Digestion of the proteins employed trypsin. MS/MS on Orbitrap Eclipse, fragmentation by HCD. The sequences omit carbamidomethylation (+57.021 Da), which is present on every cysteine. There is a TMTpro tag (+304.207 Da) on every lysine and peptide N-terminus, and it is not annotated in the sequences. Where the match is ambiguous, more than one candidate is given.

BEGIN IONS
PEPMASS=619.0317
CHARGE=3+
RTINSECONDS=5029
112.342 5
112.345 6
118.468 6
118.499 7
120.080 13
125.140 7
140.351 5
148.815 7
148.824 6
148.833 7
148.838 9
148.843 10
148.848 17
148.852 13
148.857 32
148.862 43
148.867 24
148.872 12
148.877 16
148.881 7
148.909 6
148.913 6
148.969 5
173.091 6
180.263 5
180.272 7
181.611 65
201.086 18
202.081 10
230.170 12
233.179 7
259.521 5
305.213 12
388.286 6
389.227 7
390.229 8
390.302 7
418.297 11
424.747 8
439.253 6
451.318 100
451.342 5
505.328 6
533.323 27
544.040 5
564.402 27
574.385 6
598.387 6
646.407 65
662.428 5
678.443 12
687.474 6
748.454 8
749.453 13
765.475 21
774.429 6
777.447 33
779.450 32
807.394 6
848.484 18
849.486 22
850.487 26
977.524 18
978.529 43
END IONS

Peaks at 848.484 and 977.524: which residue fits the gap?
The difference is 129.040, which corresponds to glutamate (E), residue mass 129.043.

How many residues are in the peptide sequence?
11 residues in total.

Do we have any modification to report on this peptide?
Negative.

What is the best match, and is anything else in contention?
- LDLMAEISNLK [0.99]

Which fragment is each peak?
y1 at 451.32; y2 at 564.40; y3 at 678.44; y4 at 765.48; b1 at 418.30; b2 at 533.32; b3 at 646.41; b4 at 777.45; b5 at 848.48; b6 at 977.52; y4-NH3 at 748.45; a1 at 390.30; a2 at 505.33; a4 at 749.45; tag ion at 305.21

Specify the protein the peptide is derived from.
Liprin-beta-1 (PPFIBP1, Q86W92), residues 170 to 180.

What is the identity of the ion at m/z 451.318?
Identity of m/z 451.318: y1 - the last residue (K), charge 1+.

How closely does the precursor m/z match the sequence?
The error is -2.6 ppm, given a calculated m/z of 619.0333.